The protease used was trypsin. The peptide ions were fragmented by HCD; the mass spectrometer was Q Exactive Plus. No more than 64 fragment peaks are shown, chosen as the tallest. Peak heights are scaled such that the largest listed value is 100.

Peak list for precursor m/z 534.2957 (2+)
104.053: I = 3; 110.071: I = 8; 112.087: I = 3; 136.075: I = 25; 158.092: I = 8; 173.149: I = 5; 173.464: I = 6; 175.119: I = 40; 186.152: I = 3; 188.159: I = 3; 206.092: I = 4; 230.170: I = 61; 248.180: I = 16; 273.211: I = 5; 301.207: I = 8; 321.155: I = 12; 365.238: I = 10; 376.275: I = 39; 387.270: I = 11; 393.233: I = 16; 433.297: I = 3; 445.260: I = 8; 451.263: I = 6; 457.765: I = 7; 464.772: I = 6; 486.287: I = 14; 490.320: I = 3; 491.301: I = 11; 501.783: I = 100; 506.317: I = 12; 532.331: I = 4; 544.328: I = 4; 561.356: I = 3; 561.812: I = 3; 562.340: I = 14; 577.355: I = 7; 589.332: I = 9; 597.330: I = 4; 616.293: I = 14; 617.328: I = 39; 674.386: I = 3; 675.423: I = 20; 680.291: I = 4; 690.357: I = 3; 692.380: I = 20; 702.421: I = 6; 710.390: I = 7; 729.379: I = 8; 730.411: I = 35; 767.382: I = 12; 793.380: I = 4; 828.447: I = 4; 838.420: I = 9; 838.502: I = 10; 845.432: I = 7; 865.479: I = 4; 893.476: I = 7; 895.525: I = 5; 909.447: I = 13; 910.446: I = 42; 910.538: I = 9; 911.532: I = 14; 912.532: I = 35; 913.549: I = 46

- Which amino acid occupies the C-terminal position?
  Arginine (R)

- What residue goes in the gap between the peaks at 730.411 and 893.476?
  For a gap of 163.065, the match is tyrosine (Y), with residue mass 163.063.

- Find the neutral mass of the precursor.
  1066.577 Da; that is (m/z − 1.00728) times 2.

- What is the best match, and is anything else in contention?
  [TMT6plex]-AGAGMLYR
Est. probability: 0.95

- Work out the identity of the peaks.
  cleaved tag 230.17, y1+ 175.12, b5+ 617.33, b6+ 730.41, imm. Y 136.08, b4+ 486.29, y7+ 767.38, y2-NH3+ 321.16, a5+ 589.33, y1-NH3+ 158.09, b1+ 301.21, b7+ 893.48, y3+ 451.26, a6+ 702.42, a1+ 273.21, a7+ 865.48, imm. M 104.05, imm. R-NH3 112.09

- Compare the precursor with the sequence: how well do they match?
  Against the calculated m/z of 534.2971, the error is -2.6 ppm.

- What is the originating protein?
  Mating factor A secretion protein STE6-like protein (CTHT_0025690, G0S617, Chaetomium thermophilum), residues 93 to 100.

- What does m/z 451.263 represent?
  The peak at m/z 451.263 is y3+: the last 3 residues (LYR), charge 1+.